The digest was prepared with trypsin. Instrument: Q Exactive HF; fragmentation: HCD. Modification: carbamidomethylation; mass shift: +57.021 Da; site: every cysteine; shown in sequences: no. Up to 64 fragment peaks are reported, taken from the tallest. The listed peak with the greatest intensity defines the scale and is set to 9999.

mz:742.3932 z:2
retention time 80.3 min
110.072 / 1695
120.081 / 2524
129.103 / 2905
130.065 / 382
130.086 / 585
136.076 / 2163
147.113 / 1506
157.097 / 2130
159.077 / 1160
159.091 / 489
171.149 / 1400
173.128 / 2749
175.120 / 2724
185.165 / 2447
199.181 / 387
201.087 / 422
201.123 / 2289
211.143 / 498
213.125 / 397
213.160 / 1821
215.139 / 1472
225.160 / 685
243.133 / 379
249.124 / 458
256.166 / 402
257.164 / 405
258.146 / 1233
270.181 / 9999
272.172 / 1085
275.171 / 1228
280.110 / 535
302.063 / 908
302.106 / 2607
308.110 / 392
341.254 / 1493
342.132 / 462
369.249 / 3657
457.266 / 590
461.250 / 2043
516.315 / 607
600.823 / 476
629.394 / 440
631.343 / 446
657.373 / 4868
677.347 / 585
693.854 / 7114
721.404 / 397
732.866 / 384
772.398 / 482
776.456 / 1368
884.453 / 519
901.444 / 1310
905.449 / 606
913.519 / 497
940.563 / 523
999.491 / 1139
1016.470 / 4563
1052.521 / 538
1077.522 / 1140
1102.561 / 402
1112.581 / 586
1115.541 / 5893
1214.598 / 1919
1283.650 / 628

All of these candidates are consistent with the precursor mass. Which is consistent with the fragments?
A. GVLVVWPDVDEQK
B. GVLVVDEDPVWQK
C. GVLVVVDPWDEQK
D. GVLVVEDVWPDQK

Option B, GVLVVDEDPVWQK. How many b and y ions match? 8 for A, 12 for B, 8 for C and 9 for D.

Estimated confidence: secure
Interpreted peaks: 147.113 is y1 +K | 275.171 is y2 +Q | 461.250 is y3 +W | 657.373 is y5 +PV | 772.398 is y6 +D | 901.444 is y7 +E | 1016.470 is y8 +D | 1115.541 is y9 +V | 1214.598 is y10 +V | 157.097 is b2 +GV | 270.181 is b3 +L | 369.249 is b4 +V | 130.086 is y1-NH3 | 258.146 is y2-NH3 | 129.103 is a2 | 341.254 is a4 | 185.165 is internal VL-CO | 213.160 is internal VL | 342.132 is internal EDP | 159.091 is imm W